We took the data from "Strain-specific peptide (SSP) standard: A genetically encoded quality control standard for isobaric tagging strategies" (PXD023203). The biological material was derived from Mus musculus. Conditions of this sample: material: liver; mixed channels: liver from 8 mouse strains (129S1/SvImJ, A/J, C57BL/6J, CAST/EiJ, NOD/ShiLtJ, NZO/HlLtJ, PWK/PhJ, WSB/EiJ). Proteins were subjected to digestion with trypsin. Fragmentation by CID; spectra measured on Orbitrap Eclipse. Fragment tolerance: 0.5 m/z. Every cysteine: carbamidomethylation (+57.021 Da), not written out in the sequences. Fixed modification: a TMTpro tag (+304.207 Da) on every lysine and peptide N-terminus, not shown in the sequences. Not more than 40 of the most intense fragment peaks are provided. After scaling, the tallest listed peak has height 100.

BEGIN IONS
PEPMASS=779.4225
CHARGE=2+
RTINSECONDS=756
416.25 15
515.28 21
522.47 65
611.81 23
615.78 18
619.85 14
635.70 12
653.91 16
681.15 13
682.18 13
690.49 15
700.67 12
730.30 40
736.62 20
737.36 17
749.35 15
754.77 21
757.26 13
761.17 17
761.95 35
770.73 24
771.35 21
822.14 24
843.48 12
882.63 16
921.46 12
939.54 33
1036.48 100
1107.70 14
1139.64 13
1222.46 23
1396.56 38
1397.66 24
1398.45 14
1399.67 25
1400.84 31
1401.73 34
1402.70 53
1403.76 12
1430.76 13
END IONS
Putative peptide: NNSSDVDAK
Confidence: very high, 99%
Elemental formula: C52[13C]14H110N14[15N]4O24 | Calculated mass: 1556.8291 Da | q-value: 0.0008
Ions assigned: 515.28 [b2-H2O]; 522.47 [y2]; 690.49 [b4-NH3]; 736.62 [y4]; 770.73 [precursor-H2O++]; 921.46 [b6]; 1036.48 [b7]; 1107.70 [b8]; 1139.64 [y8]